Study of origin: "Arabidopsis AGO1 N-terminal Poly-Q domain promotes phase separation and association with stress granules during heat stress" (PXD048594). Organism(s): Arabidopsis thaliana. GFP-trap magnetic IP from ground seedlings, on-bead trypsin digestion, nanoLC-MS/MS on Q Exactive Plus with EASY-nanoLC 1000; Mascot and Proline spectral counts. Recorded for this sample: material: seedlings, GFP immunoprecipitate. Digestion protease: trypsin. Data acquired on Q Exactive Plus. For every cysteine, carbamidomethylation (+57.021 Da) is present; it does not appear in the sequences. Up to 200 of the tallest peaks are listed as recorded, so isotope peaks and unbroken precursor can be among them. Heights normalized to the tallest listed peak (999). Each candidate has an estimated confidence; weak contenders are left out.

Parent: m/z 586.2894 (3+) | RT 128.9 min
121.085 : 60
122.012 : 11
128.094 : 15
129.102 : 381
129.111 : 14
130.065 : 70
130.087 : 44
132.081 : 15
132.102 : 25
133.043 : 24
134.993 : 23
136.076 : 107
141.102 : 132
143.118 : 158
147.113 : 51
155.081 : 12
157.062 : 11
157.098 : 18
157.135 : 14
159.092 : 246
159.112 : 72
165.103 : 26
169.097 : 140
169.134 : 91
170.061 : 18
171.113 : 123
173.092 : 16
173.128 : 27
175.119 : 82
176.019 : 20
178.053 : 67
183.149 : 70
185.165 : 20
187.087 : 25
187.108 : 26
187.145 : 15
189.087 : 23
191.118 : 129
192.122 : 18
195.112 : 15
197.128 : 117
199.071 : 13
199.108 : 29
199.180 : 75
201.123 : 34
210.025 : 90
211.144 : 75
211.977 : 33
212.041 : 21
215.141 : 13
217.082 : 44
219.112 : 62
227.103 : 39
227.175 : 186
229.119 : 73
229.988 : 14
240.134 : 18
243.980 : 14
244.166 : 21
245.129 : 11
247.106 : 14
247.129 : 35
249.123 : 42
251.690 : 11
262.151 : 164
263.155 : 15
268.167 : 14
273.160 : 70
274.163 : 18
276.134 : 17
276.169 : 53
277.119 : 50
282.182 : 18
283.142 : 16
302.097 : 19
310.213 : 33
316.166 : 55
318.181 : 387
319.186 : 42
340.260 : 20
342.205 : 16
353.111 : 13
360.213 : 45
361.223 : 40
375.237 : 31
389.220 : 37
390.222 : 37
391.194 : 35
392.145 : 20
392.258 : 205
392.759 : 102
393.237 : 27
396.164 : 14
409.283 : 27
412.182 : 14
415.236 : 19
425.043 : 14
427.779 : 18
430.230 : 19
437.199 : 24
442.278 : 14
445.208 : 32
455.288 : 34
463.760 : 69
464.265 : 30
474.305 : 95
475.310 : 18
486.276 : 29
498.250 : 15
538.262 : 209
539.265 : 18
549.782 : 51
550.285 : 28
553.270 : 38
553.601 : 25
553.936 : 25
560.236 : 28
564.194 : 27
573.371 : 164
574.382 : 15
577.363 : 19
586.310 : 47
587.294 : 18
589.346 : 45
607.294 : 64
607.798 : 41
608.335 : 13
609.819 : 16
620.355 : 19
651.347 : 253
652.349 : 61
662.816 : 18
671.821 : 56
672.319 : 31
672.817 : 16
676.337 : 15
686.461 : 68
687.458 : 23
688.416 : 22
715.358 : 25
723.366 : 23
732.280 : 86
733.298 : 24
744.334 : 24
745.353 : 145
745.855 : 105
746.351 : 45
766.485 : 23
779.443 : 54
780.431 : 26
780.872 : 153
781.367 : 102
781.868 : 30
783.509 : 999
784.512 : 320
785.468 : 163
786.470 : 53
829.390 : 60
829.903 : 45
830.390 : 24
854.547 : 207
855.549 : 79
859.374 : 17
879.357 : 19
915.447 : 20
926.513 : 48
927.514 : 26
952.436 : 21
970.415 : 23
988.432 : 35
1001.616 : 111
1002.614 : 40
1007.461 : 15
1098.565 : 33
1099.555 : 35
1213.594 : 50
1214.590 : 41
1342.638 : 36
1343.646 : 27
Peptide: VPAFEDGDFKIFESR
P(correct): 0.50
Next best: VPAFEDGDFKLFESR, probability 0.50
These differ only by I and L, which have the same mass.
Precursor neutral mass: 1755.846 Da
Assigned peaks, assuming the first: 169.134 a2, 175.119 y1, 197.128 b2, 262.151 y2, 263.155 y2 M+1, 268.167 b3, 302.097 internal-EDG, 316.166 internal-PAF, 391.194 y3, 392.145 internal-FED, 415.236 b4, 445.208 internal-PAFE, 463.760 y7²⁺, 464.265 y7²⁺ M+1, 538.262 y4, 539.265 y4 M+1, 549.782 y9²⁺, 550.285 y9²⁺ M+1, 553.270 y14³⁺, 553.601 y14³⁺ M+1, 553.936 y14³⁺ M+2, 560.236 internal-PAFED, 607.294 y10²⁺, 607.798 y10²⁺ M+1, 651.347 y5, 652.349 y5 M+1, 662.816 y11-H2O²⁺, 671.821 y11²⁺, 672.319 y11²⁺ M+1, 672.817 y11²⁺ M+2, 745.353 y12²⁺, 745.855 y12²⁺ M+1, 746.351 y12²⁺ M+2, 779.443 y6, 780.872 y13²⁺, 781.367 y13²⁺ M+1, 781.868 y13²⁺ M+2, 829.390 y14²⁺, 926.513 y7, 927.514 y7 M+1, 1098.565 y9, 1213.594 y10, 1214.590 y10 M+1, 1342.638 y11, 1343.646 y11 M+1